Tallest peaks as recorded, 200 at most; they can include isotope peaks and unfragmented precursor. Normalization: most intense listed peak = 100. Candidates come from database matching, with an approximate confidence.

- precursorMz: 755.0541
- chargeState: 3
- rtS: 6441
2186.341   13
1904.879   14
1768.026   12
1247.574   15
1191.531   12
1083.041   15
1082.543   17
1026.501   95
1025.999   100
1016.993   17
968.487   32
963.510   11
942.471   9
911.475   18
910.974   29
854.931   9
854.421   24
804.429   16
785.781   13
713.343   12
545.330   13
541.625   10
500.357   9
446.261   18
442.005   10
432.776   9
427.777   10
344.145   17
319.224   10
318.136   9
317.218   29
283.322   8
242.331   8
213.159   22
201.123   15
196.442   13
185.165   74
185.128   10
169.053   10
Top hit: VLDDLTTTRSDLEMQVEGLK
Probability: 0.90
Modified residues: none
Elemental formula: C95H163N25O36S
Calculated mass: 2262.1413 Da
Matched intensity: 65%
Bond coverage: 8 of 19
From protein: Keratin 97 (LOC115578798, A0A671TRP5)
Protein positions: 176-195
Species: Sparus aurata
Neutral mass: 2262.140 Da
Assigned peaks: 185.17 = a2, 213.16 = b2, 317.22 = y3, 344.15 = internal LDD, 446.26 = y4, 545.33 = y5, 804.43 = y7, 910.97 = y16²⁺, 911.48 = y16²⁺+i, 968.49 = y17²⁺, 1016.99 = y18-H2O²⁺, 1026.00 = y18²⁺, 1026.50 = y18²⁺+i, 1082.54 = y19²⁺, 1083.04 = y19²⁺+i

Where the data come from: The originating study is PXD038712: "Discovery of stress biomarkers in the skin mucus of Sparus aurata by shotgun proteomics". The sample originates from Sparus aurata. Conditions of this sample: material: skin mucus; treatment: hypoxia. Peptides were produced with trypsin as the protease. The experiment used Q Exactive as its mass spectrometer.